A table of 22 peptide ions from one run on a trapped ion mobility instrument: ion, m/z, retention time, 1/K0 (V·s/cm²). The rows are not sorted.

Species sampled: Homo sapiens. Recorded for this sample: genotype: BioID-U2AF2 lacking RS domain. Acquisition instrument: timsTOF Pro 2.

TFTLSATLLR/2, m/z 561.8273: 75.9 min, 1/K0 0.918
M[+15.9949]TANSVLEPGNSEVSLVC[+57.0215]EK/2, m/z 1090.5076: 65.8 min, 1/K0 1.216
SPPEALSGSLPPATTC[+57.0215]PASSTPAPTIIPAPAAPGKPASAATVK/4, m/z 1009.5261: 77.0 min, 1/K0 1.180
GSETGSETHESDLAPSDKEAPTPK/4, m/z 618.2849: 34.3 min, 1/K0 0.949
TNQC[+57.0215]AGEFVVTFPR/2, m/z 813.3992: 70.7 min, 1/K0 1.080
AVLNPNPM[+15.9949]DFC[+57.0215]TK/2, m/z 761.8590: 57.3 min, 1/K0 1.043
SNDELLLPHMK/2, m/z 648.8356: 57.3 min, 1/K0 0.999
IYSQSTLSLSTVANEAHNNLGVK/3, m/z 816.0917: 72.4 min, 1/K0 1.111
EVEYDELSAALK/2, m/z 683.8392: 67.9 min, 1/K0 1.023
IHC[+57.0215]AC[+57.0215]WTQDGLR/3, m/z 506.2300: 43.4 min, 1/K0 0.788
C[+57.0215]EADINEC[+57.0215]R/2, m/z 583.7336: 31.7 min, 1/K0 0.911
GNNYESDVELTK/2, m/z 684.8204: 45.2 min, 1/K0 1.000
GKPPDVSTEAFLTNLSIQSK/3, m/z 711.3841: 75.6 min, 1/K0 0.936
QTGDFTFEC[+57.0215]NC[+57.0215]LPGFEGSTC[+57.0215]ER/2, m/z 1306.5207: 78.7 min, 1/K0 1.299
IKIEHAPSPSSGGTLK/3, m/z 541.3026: 35.6 min, 1/K0 0.858
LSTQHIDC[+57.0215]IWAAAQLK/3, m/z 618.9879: 71.7 min, 1/K0 0.921
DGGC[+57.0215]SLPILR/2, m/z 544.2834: 63.3 min, 1/K0 0.879
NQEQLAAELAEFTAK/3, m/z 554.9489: 79.8 min, 1/K0 0.851
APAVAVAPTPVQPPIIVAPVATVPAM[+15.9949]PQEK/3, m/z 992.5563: 89.3 min, 1/K0 1.103
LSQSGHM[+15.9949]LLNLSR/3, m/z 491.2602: 46.6 min, 1/K0 0.791
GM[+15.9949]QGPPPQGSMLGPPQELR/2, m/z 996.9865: 60.2 min, 1/K0 1.172
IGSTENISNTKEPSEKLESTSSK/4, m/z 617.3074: 37.2 min, 1/K0 0.931